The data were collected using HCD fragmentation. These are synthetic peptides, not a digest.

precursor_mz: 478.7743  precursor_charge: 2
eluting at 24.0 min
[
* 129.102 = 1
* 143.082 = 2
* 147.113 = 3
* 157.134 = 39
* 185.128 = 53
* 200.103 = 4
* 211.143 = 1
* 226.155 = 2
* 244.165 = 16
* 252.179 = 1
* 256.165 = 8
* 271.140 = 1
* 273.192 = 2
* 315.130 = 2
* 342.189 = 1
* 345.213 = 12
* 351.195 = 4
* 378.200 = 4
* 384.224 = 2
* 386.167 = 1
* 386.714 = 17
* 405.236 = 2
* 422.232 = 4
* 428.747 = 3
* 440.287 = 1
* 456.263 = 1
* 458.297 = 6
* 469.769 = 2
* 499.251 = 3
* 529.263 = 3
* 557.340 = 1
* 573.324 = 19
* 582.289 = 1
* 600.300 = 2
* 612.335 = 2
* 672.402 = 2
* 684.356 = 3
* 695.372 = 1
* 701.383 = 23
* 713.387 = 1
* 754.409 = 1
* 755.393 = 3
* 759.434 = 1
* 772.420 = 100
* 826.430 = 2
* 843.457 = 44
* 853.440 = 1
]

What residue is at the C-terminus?
It is lysine (K).

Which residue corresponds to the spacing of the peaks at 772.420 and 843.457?
Gap: 71.037 | Match: alanine (A) | Residue mass: 71.037

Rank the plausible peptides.
LAAQDITPK (prob. 0.99)

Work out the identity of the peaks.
[(147.11, "y1"), (244.17, "y2"), (345.21, "y3"), (458.30, "y4"), (573.32, "y5"), (701.38, "y6"), (351.20, "y6++"), (772.42, "y7"), (386.71, "y7++"), (843.46, "y8"), (422.23, "y8++"), (185.13, "b2"), (256.17, "b3"), (384.22, "b4"), (499.25, "b5"), (612.34, "b6"), (713.39, "b7"), (129.10, "y1-H2O"), (226.16, "y2-H2O"), (440.29, "y4-H2O"), (684.36, "y6-NH3"), (342.19, "y6-H2O++"), (754.41, "y7-H2O"), (755.39, "y7-NH3"), (378.20, "y7-NH3++"), (826.43, "y8-NH3"), (695.37, "b7-H2O"), (157.13, "a2"), (469.77, "p-H2O++"), (143.08, "internal AA"), (200.10, "internal AQ"), (271.14, "internal AAQ"), (315.13, "internal AQD"), (386.17, "internal AAQD")]

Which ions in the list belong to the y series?
y1, y2, y3, y4, y5, y6, y7 and y8.